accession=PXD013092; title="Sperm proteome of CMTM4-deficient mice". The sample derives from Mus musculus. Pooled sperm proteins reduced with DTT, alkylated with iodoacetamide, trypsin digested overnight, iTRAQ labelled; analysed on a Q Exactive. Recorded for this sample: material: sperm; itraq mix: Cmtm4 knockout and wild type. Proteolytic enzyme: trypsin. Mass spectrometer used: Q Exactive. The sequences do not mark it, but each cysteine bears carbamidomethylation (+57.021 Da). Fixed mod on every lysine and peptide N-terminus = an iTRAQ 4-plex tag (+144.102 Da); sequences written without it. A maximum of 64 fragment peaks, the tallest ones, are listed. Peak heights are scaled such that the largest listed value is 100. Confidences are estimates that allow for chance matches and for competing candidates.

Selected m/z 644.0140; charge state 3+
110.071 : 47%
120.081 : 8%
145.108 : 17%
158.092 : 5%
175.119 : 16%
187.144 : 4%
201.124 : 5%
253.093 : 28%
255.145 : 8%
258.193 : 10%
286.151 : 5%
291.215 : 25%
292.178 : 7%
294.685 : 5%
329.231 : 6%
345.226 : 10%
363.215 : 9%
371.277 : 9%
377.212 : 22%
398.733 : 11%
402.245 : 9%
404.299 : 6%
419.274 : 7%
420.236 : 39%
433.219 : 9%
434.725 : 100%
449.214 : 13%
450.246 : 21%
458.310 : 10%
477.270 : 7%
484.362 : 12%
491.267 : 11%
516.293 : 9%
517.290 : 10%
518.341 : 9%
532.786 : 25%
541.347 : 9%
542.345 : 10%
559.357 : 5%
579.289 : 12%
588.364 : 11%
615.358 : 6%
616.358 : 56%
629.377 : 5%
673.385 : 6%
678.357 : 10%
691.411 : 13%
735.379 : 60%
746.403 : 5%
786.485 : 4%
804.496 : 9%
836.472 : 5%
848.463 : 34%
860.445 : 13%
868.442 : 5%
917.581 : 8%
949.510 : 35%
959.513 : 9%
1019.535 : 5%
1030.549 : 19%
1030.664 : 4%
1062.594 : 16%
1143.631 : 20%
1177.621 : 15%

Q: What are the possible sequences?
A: FQPVHDLTIGVEFGAR, probability 99%

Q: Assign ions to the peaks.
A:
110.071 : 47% H immonium
120.081 : 8% F immonium
145.108 : 17% cleaved tag
158.092 : 5% y1-NH3
175.119 : 16% y1
187.144 : 4% none
201.124 : 5% none
253.093 : 28% int. HD
255.145 : 8% none
258.193 : 10% none
286.151 : 5% y3-NH3
291.215 : 25% none
292.178 : 7% b1
294.685 : 5% none
329.231 : 6% none
345.226 : 10% none
363.215 : 9% none
371.277 : 9% none
377.212 : 22% b5++
398.733 : 11% none
402.245 : 9% none
404.299 : 6% none
419.274 : 7% none
420.236 : 39% b2
433.219 : 9% y4-NH3
434.725 : 100% b6++
449.214 : 13% int. PVHD
450.246 : 21% y4
458.310 : 10% none
477.270 : 7% none
484.362 : 12% none
491.267 : 11% b7++
516.293 : 9% none
517.290 : 10% b3
518.341 : 9% none
532.786 : 25% b8-H2O++
541.347 : 9% none
542.345 : 10% none
559.357 : 5% none
579.289 : 12% y5
588.364 : 11% a4
615.358 : 6% none
616.358 : 56% b4
629.377 : 5% none
673.385 : 6% none
678.357 : 10% y6
691.411 : 13% none
735.379 : 60% y7
746.403 : 5% none
786.485 : 4% none
804.496 : 9% none
836.472 : 5% none
848.463 : 34% y8
860.445 : 13% none
868.442 : 5% b6
917.581 : 8% none
949.510 : 35% y9
959.513 : 9% none
1019.535 : 5% none
1030.549 : 19% none
1030.664 : 4% none
1062.594 : 16% y10
1143.631 : 20% none
1177.621 : 15% y11

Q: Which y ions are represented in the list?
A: y1, y4, y5, y6, y7, y8, y9, y10 and y11.

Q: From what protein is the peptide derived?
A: Ras-related protein Rab-2A (Rab2a, P53994), residues 31 to 46 (shared; other genes: 1).

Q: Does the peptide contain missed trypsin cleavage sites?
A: Missed sites: 0.